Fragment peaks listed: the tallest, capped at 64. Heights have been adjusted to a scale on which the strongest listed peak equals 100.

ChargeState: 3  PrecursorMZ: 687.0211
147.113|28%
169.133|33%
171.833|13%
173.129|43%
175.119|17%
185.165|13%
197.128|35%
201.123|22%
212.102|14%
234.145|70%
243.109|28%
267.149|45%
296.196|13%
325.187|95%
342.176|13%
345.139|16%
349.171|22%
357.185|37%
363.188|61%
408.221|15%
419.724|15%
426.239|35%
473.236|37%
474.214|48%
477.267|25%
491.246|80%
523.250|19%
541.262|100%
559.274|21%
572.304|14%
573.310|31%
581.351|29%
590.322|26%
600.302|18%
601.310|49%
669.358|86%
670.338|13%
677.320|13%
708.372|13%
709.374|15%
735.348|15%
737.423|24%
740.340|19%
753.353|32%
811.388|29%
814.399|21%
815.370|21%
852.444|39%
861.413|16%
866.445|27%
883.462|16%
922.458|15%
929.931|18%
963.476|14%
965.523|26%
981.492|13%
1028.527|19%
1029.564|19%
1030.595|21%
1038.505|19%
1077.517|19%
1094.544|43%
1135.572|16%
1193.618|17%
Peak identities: 147.113 (y1), 234.145 (y2), 267.149 (a2), 342.176 (internal VNQ), 349.171 (y3), 477.267 (y4), 735.348 (b12++), 737.423 (y6), 753.353 (b6), 852.444 (y7), 866.445 (b7), 963.476 (y8-NH3), 965.523 (b8), 1077.517 (y9-NH3), 1094.544 (y9), 1193.618 (y10)
Hits:
  FFKDNTLVNQDFIKDSK	very strong
Modifications: none | Monoisotopic mass: 2058.0422 Da | Precursor error: -0.4 ppm | Share of listed intensity explained: 25% | Backbone bonds with an ion: 10 of 16 | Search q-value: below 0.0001 | Measured neutral mass: 2058.041 Da

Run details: The sample comes from Maribacter sp. MAR_2009_72. Cells pelleted, bead-beating lysis, short SDS-PAGE run, in-gel trypsin digestion, C18 desalting; EASY-nLC 1200 with self-packed C18 column, 85 min gradient, Q Exactive HF data-dependent top 15 acquisition, label-free quantification. Recorded for this sample: strain: MAR_2009_72 (DSM 29384); material: cells; medium: HaHa_100V with 0.3 g/L casamino acids; treatment: galactose; dose: 2 g/L; time: harvest at OD600 0.25. Enzyme used for proteolysis: trypsin. Measured on Q Exactive HF (HCD).